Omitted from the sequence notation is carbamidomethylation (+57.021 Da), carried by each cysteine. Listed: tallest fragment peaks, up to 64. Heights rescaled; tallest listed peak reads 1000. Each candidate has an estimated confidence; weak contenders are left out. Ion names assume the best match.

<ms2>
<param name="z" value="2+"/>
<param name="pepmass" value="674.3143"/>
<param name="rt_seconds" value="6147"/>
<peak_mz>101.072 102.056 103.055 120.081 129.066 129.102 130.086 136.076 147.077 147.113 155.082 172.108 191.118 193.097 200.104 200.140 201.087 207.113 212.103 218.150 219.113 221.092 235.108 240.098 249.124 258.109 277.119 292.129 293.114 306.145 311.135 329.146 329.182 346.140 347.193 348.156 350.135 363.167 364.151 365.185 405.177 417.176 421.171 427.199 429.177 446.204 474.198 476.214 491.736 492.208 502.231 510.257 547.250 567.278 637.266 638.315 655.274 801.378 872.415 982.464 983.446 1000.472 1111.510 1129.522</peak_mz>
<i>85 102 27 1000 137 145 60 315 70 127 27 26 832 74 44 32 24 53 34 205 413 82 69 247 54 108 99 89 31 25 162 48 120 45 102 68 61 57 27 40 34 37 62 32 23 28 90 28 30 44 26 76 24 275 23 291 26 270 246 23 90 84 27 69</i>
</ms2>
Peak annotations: 147.113: y(1) +K | 218.150: y(2) +A | 347.193: y(3) +E | 510.257: y(4) +Y | 567.278: y(5) +G | 638.315: y(6) +A | 801.378: y(7) +Y | 872.415: y(8) +A | 1000.472: y(9) +Q | 1129.522: y(10) +E | 219.113: b(2) +AF | 348.156: b(3) +E | 476.214: b(4) +Q | 547.250: b(5) +A | 129.102: y(1)-H2O | 130.086: y(1)-NH3 | 200.140: y(2)-H2O | 329.182: y(3)-H2O | 982.464: y(9)-H2O | 983.446: y(9)-NH3 | 491.736: y(9)-H2O^2 | 1111.510: y(10)-H2O | 191.118: a(2) | 129.066: internal AG | 172.108: internal QA-CO | 193.097: internal GY-CO | 200.104: internal QA | 201.087: internal EA | 207.113: internal AY-CO | 221.092: internal GY | 235.108: internal AY | 240.098: internal EQ-H2O | 249.124: internal FE-CO | 258.109: internal EQ | 277.119: internal FE | 292.129: internal YAG | 293.114: internal YE | 306.145: internal AYA | 311.135: internal EQA-H2O | 329.146: internal EQA | 346.140: internal YEA-H2O | 350.135: internal GYE | 363.167: internal QAY | 364.151: internal YEA | 405.177: internal FEQ | 421.171: internal AGYE | 492.208: internal EQAY | 101.072: Q immonium | 102.056: E immonium | 120.081: F immonium | 136.076: Y immonium
Possible peptides:
1) AFEQAYAGYEAK [confident, 99%]
Mods: none | Chemical formula: C62H86N14O20 | Share of listed intensity explained: 93% | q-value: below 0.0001 | Source protein: Ribonucleoside-diphosphate reductase (L490_4198, A0ABR4RHX3) | Taxon: Bordetella bronchiseptica | Precursor neutral mass: 1346.614 Da

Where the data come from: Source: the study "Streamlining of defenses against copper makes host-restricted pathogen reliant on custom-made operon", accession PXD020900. Taxonomy: Bordetella bronchiseptica. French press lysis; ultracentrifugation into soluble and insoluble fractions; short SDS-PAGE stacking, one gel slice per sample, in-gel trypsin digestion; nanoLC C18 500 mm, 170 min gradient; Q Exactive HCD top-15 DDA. Sample details: material: cells; medium: Stainer-Scholte medium. The proteins underwent trypsin digestion. The instrument in this experiment was Q Exactive.